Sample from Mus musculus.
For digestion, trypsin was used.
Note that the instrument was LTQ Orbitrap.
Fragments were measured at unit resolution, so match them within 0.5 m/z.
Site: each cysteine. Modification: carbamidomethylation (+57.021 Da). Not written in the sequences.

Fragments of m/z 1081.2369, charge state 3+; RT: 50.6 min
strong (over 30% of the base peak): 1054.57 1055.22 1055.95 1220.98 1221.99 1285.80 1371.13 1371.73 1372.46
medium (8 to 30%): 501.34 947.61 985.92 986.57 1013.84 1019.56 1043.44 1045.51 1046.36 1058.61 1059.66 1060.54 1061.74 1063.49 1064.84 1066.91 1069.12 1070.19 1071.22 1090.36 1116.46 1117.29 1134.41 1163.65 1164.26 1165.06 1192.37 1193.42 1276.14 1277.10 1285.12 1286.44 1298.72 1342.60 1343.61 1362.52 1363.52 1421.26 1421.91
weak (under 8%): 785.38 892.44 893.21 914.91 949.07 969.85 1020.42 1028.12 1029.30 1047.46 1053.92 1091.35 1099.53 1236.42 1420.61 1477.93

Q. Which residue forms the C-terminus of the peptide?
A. Residue: lysine (K).

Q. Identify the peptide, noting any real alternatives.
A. DATNVGDEGGFAPNILENKEALELLKTAIAK
Conf.: near certain, 99%

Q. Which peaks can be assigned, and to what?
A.
b(5): 501.34
b(8)-NH3: 785.38
y(16)(2+): 892.44
b(27)(3+) or y(27)(3+): 947.61
y(17)(2+): 949.07
y(28)(3+): 985.92
y(9): 986.57
y(29)(3+): 1019.56
b(11)-H2O or y(19)-H2O(2+): 1045.51
y(19)(2+): 1054.57
b(11): 1063.49
y(20)(2+): 1090.36
y(10): 1099.53
b(12)-H2O: 1116.46
b(12): 1134.41
y(21)(2+): 1163.65
y(22)(2+): 1192.37
y(23)(2+): 1220.98
y(24)(2+): 1285.12
y(25)(2+): 1342.60
y(26)(2+): 1371.73
y(28)(2+): 1477.93

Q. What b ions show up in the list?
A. b5, b11 and b12.

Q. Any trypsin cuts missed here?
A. Number missed: 2, directly after K19 and K26.

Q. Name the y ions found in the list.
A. y9, y10, y16, y17, y19, y20, y21, y22, y23, y24, y25, y26, y28 and y29.